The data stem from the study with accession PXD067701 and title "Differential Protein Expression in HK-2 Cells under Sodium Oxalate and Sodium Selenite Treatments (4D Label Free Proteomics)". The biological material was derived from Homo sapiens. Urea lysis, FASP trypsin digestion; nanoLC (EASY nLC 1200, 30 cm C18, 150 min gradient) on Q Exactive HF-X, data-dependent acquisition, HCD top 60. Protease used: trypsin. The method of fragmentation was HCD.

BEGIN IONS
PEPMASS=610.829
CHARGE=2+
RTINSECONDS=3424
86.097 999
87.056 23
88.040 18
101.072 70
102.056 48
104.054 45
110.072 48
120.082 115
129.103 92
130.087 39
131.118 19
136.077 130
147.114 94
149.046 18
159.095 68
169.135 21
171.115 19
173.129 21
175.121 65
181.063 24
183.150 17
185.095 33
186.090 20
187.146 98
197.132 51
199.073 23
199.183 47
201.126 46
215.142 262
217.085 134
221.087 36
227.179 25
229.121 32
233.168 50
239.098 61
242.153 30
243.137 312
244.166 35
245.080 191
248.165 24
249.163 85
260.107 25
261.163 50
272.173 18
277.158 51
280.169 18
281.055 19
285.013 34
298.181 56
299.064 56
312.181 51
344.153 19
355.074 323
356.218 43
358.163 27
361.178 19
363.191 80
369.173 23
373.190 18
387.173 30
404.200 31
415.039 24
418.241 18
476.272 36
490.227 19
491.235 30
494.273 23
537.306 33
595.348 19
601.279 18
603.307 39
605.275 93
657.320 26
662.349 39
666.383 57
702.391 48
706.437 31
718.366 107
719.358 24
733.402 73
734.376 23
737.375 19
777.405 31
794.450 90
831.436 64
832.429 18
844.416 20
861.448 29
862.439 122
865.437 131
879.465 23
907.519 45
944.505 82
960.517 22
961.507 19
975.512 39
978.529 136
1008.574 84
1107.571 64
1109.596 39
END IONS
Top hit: IELFLNSC[+57.0215]PK
Probability correct: 99%
Chemical formula: C55H89N13O16S
Bonds covered: 9 of 9
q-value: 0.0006
Protein: G-rich sequence factor 1 (GRSF1, Q12849)
Position in protein: 469-478
Protein's organism: Homo sapiens
Observed mass: 1219.643 Da
Specificity: one end was not made by the enzyme
Peak annotations:
147.114: y1
244.166: y2
404.200: y3
491.235: y4
605.275: y5
718.366: y6
865.437: y7
978.529: y8
1107.571: y9
243.137: b2
356.218: b3
129.103: y1-H2O
130.087: y1-NH3
387.173: y3-NH3
960.517: y8-H2O
961.507: y8-NH3
215.142: a2
86.097: L/I immonium
87.056: N immonium
102.056: E immonium
120.082: F immonium